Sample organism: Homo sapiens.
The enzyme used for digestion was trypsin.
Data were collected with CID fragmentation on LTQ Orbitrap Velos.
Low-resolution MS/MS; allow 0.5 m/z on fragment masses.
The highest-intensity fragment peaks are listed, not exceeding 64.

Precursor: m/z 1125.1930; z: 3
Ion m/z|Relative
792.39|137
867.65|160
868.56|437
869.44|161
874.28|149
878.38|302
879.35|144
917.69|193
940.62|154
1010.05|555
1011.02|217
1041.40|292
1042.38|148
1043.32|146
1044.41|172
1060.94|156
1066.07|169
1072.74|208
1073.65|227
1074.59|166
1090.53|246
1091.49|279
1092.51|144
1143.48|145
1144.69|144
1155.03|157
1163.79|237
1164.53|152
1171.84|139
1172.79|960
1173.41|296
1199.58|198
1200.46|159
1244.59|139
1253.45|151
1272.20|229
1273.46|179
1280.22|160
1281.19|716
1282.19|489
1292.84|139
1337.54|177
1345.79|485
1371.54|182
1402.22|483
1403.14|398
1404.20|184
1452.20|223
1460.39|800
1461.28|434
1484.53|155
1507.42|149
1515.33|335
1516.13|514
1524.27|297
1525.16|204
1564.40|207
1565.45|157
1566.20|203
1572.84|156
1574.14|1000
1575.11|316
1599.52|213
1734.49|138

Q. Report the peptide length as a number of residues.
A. The peptide is 30 residues long.

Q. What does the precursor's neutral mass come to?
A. The neutral mass is 3372.557 Da, from (m/z − 1.00728) × 3.

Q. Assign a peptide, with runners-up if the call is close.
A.
1) VQVQDNEGC[+57.0215]PVEALVK[+8.0142]DNGNGTYSC[+57.0215]SYVPR[+10.0083], 0.99

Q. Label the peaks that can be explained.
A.
- y15++, 868.56
- y7, 878.38
- y7 isotope, 879.35
- y18++, 1010.05
- y8, 1041.40
- y8 isotope, 1042.38
- y21++, 1172.79
- y10, 1199.58
- y10 isotope, 1200.46
- y23++, 1281.19
- b12-H2O, 1337.54
- y24++, 1345.79
- y26++, 1460.39
- y13, 1484.53
- y27++, 1524.27
- y28++, 1574.14
- y14, 1599.52

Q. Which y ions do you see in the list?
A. y7, y8, y10, y13, y14, y15, y18, y21, y23, y24, y26, y27 and y28.

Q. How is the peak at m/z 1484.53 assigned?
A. That peak, m/z 1484.53, is y13: the last 13 residues (NGNGTYSCSYVPR), charge 1+.

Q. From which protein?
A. Filamin-A (FLNA, P21333), residues 709 to 738.

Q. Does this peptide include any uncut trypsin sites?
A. Zero.